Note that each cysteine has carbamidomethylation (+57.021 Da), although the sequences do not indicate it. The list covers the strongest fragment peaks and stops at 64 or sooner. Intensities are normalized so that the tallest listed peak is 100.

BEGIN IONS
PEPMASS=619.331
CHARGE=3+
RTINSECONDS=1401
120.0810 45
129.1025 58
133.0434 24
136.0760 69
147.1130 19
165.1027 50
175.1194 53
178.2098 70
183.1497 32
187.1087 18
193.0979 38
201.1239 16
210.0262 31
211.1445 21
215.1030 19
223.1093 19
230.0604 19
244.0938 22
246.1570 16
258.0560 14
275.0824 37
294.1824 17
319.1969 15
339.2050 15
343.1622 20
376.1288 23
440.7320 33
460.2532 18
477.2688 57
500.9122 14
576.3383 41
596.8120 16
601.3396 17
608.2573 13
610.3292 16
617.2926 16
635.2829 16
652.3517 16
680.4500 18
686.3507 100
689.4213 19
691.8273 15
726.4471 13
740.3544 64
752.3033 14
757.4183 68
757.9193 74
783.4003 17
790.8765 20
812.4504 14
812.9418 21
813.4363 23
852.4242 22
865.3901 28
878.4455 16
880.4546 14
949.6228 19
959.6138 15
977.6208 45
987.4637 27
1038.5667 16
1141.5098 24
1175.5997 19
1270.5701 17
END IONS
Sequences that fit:
- VDQPLKDQENLVASTAK (0.99)
Formula: C79H134N22O29
Share of listed intensity explained: 30%
Backbone bonds with an ion: 9 of 16
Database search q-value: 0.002
Protein match: Zinc finger and BTB domain-containing protein 11 (ZBTB11, O95625)
Position in protein: 477-493
Taxon: Homo sapiens
Order not fixed by the main ion series: V1-D2, P4-L5, D7-N10, A13-S14, T15-A16
Assignments:
* 757.9193 = y14^2 iso1
* 757.4183 = y14^2
* 129.1025 = y1-H2O
* 477.2688 = y5
* 576.3383 = y6
* 813.4363 = y15-NH3^2 iso1
* 812.9418 = y15-NH3^2
* 343.1622 = b3
* 689.4213 = y7
* 215.1030 = b2
* 147.1130 = y1
* 1175.5997 = y11
* 187.1087 = a2
* 201.1239 = y2-NH3
* 652.3517 = y12^2
* 319.1969 = y3
* 339.2050 = internal-QPL
* 812.4504 = y15-H2O^2
Likely interfering peptide: LLRPLSPVTPPPPNSGSK, charge 3, m/z 619.69; its peaks: b6 680.4500, y7 686.3507, y8 783.4003, y9 880.4546, b9 977.6208

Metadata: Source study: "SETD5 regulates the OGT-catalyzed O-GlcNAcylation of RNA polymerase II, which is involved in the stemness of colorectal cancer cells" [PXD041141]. Biological source: Homo sapiens. Recorded for this sample: material: cells; genotype: overexpression of Flag-tagged SETD5 and OGT; treatment: Thiamet-G (OGA inhibitor); extract: anti-FLAG immunoprecipitation, SETD5 gel band in-gel tryptic digest. Proteins were subjected to digestion with trypsin. Acquisition: HCD on Orbitrap Fusion Lumos.